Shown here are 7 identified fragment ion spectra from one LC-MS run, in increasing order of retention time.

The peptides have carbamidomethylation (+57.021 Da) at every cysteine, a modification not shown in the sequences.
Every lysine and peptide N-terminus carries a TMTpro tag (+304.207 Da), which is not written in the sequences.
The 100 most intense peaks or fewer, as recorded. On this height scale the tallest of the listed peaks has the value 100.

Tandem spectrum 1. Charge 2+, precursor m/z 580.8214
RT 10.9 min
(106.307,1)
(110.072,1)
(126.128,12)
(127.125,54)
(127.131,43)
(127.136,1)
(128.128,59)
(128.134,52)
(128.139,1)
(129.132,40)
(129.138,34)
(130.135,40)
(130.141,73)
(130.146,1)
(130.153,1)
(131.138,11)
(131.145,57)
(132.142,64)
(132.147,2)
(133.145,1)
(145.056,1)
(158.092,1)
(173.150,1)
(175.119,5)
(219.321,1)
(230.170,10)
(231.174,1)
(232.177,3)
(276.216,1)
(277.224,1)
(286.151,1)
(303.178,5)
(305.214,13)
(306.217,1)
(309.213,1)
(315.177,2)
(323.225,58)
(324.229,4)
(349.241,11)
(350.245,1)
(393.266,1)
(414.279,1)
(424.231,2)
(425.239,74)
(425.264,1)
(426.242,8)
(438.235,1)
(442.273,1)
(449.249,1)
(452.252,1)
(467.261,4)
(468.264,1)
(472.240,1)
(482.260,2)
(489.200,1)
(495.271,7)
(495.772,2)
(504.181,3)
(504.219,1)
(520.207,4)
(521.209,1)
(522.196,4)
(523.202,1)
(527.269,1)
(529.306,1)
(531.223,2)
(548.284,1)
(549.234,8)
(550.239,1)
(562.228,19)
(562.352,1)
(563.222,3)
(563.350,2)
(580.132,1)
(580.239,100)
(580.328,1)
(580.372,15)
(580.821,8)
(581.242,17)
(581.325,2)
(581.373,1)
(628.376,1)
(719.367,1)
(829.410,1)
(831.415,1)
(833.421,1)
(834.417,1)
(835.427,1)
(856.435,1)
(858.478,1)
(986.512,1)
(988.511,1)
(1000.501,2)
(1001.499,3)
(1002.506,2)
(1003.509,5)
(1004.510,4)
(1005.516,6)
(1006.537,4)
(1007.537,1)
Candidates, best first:
1. HSVTEQR (0.90)
Assignments:
y1: 175.119
y2: 303.178
y6: 719.367
b1: 442.273
b2: 529.306
b3: 628.376
y1-NH3: 158.092
y2-NH3: 286.151
a1: 414.279
precursor(2+): 580.821
H immonium: 110.072
tag ion: 305.214
tag reporter: 126.128
tag reporter: 127.125
tag reporter: 127.131
tag reporter: 127.136
tag reporter: 128.128
tag reporter: 128.134
tag reporter: 128.139
tag reporter: 129.132
tag reporter: 129.138
tag reporter: 130.135
tag reporter: 130.141
tag reporter: 130.146
tag reporter: 131.138
tag reporter: 131.145
tag reporter: 132.142
tag reporter: 132.147
tag reporter: 133.145
tag ion 13C: 306.217
precursor(2+) 13C: 581.325

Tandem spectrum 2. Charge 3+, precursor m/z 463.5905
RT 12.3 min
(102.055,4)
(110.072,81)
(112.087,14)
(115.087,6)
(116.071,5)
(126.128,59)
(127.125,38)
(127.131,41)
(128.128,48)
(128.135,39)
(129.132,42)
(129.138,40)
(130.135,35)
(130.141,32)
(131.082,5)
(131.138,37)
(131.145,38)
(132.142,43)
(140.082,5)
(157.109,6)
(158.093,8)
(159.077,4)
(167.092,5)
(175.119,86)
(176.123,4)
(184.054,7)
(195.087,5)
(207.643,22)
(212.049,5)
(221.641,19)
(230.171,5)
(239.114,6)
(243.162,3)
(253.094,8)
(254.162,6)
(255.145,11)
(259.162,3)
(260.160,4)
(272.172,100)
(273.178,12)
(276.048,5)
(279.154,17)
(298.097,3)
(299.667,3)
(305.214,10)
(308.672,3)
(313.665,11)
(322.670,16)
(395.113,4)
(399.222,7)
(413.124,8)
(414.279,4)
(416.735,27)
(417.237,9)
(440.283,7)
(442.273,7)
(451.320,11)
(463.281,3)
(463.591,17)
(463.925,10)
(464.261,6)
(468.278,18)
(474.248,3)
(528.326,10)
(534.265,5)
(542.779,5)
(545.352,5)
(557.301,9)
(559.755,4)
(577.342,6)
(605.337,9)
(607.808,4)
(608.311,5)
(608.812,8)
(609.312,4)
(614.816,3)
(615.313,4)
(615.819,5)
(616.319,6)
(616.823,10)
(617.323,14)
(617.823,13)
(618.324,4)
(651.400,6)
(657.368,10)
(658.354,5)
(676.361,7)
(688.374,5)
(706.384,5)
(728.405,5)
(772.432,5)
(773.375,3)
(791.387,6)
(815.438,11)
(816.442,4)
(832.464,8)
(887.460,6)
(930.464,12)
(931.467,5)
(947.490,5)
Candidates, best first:
1. HDSAETIRR (0.99)
Assignments:
y1: 175.119
y4: 545.352
y7: 832.464
y7(2+): 416.735
y8: 947.490
y8(2+): 474.248
b1: 442.273
b1(2+): 221.641
b2: 557.301
b2(2+): 279.154
b3(2+): 322.670
y1-H2O: 157.109
y1-NH3: 158.093
y4-NH3: 528.326
y5-NH3: 657.368
y6-NH3: 728.405
y7-NH3: 815.438
y8-NH3: 930.464
b3-H2O(2+): 313.665
a1: 414.279
precursor(3+): 463.591
internal SA-CO: 131.082
internal SA: 159.077
E immonium: 102.055
H immonium: 110.072
R-NH3 immonium: 112.087
tag ion: 305.214
tag reporter: 126.128
tag reporter: 127.125
tag reporter: 127.131
tag reporter: 128.128
tag reporter: 128.135
tag reporter: 129.132
tag reporter: 129.138
tag reporter: 130.135
tag reporter: 130.141
tag reporter: 131.138
tag reporter: 131.145
tag reporter: 132.142
y1 13C: 176.123
y7(2+) 13C: 417.237
precursor(3+) 13C: 463.925
precursor(3+) 13C2: 464.261
y7-NH3 13C: 816.442
y8-NH3 13C: 931.467

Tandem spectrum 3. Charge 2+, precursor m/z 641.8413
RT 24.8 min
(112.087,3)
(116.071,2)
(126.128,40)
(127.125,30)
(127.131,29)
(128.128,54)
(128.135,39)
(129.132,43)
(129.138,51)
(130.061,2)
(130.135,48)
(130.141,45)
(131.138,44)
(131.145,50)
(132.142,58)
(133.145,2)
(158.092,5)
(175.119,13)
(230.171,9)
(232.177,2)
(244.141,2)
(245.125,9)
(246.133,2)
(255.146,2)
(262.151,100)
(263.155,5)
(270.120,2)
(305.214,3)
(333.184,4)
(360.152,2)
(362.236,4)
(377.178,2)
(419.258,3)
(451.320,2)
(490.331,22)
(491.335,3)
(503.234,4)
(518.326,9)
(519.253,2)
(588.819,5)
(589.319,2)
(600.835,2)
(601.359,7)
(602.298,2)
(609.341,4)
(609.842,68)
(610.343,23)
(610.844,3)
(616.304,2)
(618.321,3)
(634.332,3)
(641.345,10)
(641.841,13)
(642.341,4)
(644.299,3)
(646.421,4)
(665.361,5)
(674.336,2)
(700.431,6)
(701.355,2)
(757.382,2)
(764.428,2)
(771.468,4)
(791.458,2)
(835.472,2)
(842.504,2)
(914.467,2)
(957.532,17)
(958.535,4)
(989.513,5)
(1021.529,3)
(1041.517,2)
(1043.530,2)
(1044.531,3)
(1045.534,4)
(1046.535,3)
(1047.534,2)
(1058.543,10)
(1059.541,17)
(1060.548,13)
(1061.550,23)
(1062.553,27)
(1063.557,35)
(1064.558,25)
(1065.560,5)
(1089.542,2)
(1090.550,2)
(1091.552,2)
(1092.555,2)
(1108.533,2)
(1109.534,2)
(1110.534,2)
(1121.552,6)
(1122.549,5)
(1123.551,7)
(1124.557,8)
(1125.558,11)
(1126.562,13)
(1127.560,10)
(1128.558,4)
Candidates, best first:
1. GGVM[Oxidation]VAADSR (0.99)
Assignments:
y1: 175.119
y2: 262.151
y3: 377.178
y5: 519.253
y6: 618.321
b1: 362.236
b2: 419.258
b3: 518.326
b4: 665.361
b5: 764.428
b6: 835.472
b8: 1021.529
y1-NH3: 158.092
y2-H2O: 244.141
y2-NH3: 245.125
y3-NH3: 360.152
y7-CH4SO: 701.355
b4-CH4SO: 601.359
b5-CH4SO: 700.431
b6-CH4SO: 771.468
b7-CH4SO: 842.504
b8-CH4SO: 957.532
b9-H2O: 1090.550
a3: 490.331
precursor-CH4SO(2+): 609.842
precursor(2+): 641.841
R-NH3 immonium: 112.087
tag ion: 305.214
tag reporter: 126.128
tag reporter: 127.125
tag reporter: 127.131
tag reporter: 128.128
tag reporter: 128.135
tag reporter: 129.132
tag reporter: 129.138
tag reporter: 130.135
tag reporter: 130.141
tag reporter: 131.138
tag reporter: 131.145
tag reporter: 132.142
tag reporter: 133.145
y2 13C: 263.155
a3 13C: 491.335
precursor-CH4SO(2+) 13C: 610.343
precursor-CH4SO(2+) 13C2: 610.844
precursor(2+) 13C: 642.341
b8-CH4SO 13C: 958.535
b9-H2O 13C: 1091.552
b9-H2O 13C2: 1092.555

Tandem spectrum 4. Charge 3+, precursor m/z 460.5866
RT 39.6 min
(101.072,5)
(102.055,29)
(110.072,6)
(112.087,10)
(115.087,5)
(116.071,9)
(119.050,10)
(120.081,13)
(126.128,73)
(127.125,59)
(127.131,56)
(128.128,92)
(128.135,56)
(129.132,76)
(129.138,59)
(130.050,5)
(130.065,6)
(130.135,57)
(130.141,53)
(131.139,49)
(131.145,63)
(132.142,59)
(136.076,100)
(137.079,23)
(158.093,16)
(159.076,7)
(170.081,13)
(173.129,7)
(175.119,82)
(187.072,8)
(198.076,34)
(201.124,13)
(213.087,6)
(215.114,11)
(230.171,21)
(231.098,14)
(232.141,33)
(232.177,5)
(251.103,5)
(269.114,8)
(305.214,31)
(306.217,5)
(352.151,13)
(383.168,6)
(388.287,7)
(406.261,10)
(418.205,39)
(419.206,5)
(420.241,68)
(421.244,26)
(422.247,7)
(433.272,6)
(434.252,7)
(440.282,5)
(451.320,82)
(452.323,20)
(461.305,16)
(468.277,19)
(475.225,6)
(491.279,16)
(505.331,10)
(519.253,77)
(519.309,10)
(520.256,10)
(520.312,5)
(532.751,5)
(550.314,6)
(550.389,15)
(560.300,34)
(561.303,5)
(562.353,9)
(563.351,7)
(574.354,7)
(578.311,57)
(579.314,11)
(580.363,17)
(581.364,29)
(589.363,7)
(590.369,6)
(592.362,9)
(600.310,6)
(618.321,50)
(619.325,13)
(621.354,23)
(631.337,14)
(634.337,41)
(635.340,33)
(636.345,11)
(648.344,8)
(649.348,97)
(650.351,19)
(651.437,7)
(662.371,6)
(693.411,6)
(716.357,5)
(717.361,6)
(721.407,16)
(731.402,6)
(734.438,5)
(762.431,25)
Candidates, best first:
1. DASAIVTGEGR (0.99)
Assignments:
y1: 175.119
y2: 232.141
y4: 418.205
y5: 519.253
y6: 618.321
y7: 731.402
b1: 420.241
b2: 491.279
b3: 578.311
b4: 649.348
b5: 762.431
y1-NH3: 158.093
y2-NH3: 215.114
y6-H2O: 600.310
b3-H2O: 560.300
b4-H2O: 631.337
a3: 550.314
a4: 621.354
a5: 734.438
internal AS: 159.076
internal VT-CO: 173.129
internal GE: 187.072
internal VT: 201.124
E immonium: 102.055
R-NH3 immonium: 112.087
tag ion: 305.214
tag reporter: 126.128
tag reporter: 127.125
tag reporter: 127.131
tag reporter: 128.128
tag reporter: 128.135
tag reporter: 129.132
tag reporter: 129.138
tag reporter: 130.135
tag reporter: 130.141
tag reporter: 131.139
tag reporter: 131.145
tag reporter: 132.142
tag ion 13C: 306.217
y4 13C: 419.206
b1 13C: 421.244
b1 13C2: 422.247
y5 13C: 520.256
b3-H2O 13C: 561.303
b3 13C: 579.314
y6 13C: 619.325
b4 13C: 650.351

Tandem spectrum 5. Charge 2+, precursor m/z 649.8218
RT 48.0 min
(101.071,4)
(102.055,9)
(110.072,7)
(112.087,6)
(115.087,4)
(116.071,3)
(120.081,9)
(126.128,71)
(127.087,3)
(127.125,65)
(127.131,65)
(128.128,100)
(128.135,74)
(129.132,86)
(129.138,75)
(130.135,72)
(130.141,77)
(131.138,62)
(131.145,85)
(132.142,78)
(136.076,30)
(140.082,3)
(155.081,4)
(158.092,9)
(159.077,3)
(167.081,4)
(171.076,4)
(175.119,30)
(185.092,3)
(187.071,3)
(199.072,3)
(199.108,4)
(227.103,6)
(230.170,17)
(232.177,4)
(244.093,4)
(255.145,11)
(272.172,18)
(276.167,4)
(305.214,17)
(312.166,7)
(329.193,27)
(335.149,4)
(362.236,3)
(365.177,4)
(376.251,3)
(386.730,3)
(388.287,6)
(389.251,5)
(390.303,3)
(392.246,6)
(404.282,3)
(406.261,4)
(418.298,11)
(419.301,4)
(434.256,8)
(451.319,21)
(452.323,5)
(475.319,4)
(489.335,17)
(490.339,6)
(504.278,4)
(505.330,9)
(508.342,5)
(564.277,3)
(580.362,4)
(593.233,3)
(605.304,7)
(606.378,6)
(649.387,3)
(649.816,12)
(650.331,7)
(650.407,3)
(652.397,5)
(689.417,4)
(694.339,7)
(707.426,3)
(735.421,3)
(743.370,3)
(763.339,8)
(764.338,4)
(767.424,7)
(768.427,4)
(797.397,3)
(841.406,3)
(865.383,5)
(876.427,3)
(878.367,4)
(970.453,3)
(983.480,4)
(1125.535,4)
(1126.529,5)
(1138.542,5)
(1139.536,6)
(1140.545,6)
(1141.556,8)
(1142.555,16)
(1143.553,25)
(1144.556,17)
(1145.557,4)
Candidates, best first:
1. EMEFEGPR (0.99)
Assignments:
y1: 175.119
y2: 272.172
y3: 329.193
y5: 605.304
y7: 865.383
b1: 434.256
b3: 694.339
b4: 841.406
b5: 970.453
y1-NH3: 158.092
y2-NH3: 255.145
y3-NH3: 312.166
a1: 406.261
E immonium: 102.055
R-NH3 immonium: 112.087
F immonium: 120.081
tag ion: 305.214
tag reporter: 126.128
tag reporter: 127.125
tag reporter: 127.131
tag reporter: 128.128
tag reporter: 128.135
tag reporter: 129.132
tag reporter: 129.138
tag reporter: 130.135
tag reporter: 130.141
tag reporter: 131.138
tag reporter: 131.145
tag reporter: 132.142

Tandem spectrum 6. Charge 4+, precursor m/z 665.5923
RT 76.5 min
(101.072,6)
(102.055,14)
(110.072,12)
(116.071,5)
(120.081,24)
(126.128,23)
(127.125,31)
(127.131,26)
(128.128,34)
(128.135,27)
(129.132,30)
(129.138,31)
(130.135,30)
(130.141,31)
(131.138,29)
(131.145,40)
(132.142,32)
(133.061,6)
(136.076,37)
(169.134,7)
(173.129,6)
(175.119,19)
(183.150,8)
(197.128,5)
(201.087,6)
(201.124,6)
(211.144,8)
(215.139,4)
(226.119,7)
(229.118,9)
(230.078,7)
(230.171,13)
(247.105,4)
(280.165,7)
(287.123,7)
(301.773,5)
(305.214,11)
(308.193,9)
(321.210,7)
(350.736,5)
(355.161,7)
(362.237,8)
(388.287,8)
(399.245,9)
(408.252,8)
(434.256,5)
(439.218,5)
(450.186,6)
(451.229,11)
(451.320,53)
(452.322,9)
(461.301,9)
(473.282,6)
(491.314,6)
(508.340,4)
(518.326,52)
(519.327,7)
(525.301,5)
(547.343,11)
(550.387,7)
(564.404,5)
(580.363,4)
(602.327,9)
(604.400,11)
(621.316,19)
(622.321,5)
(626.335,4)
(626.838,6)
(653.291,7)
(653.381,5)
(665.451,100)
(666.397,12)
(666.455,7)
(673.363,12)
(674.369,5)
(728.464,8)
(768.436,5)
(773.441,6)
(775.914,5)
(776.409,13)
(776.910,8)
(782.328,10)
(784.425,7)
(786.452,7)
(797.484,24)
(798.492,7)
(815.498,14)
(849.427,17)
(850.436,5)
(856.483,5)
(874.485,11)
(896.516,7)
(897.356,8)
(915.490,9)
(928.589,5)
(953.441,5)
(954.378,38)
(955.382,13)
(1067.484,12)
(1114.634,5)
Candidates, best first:
1. NSDIDPQEAQQTLEIAEANLR (0.90)
Assignments:
y1: 175.119
y4: 473.282
y5: 602.327
y6: 673.363
y7: 786.452
y8: 915.490
b3: 621.316
b5: 849.427
y7-H2O: 768.436
Q immonium: 101.072
E immonium: 102.055
tag ion: 305.214
tag reporter: 126.128
tag reporter: 127.125
tag reporter: 127.131
tag reporter: 128.128
tag reporter: 128.135
tag reporter: 129.132
tag reporter: 129.138
tag reporter: 130.135
tag reporter: 130.141
tag reporter: 131.138
tag reporter: 131.145
tag reporter: 132.142
b3 13C: 622.321
y6 13C: 674.369
b5 13C: 850.436

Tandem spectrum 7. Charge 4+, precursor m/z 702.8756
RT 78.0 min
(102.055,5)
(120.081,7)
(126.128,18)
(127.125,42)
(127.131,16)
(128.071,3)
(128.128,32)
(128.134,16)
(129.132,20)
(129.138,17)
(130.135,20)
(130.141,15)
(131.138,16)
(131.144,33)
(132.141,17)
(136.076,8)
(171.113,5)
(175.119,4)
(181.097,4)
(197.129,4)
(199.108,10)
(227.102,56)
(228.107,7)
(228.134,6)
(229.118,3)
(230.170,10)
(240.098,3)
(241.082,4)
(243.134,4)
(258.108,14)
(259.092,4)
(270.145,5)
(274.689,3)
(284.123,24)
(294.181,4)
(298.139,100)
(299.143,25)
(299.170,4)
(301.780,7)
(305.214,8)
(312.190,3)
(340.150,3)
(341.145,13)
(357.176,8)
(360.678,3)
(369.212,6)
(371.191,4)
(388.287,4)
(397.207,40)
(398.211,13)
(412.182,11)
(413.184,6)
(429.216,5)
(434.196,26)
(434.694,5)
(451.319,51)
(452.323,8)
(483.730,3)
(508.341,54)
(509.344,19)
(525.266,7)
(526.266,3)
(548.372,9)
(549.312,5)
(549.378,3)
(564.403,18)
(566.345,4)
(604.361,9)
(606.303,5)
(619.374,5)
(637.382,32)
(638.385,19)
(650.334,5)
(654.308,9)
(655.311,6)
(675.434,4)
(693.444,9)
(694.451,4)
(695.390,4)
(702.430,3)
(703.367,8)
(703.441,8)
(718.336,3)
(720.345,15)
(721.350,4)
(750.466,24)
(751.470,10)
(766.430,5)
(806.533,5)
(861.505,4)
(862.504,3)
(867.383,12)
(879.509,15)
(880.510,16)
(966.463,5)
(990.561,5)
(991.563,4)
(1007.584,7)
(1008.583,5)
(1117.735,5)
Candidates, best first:
1. EGDNM[Oxidation]VEEAPADIPTLLELK (0.99)
Assignments:
y1: 451.319
y2: 564.403
y3: 693.444
y4: 806.533
y7: 1117.735
b3: 606.303
b4: 720.345
b5: 867.383
b6: 966.463
y3-H2O: 675.434
E immonium: 102.055
tag ion: 305.214
tag reporter: 126.128
tag reporter: 127.125
tag reporter: 127.131
tag reporter: 128.128
tag reporter: 128.134
tag reporter: 129.132
tag reporter: 129.138
tag reporter: 130.135
tag reporter: 130.141
tag reporter: 131.138
tag reporter: 131.144
tag reporter: 132.141
y1 13C: 452.323
y3 13C: 694.451
b4 13C: 721.350

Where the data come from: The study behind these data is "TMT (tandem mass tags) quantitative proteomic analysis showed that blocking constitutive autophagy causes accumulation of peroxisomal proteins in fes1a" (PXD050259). Source species: Arabidopsis thaliana. Recorded for this sample: material: seedlings; medium: MS solid medium. The peptides come from proteins digested with trypsin. Acquisition: HCD on Q Exactive HF.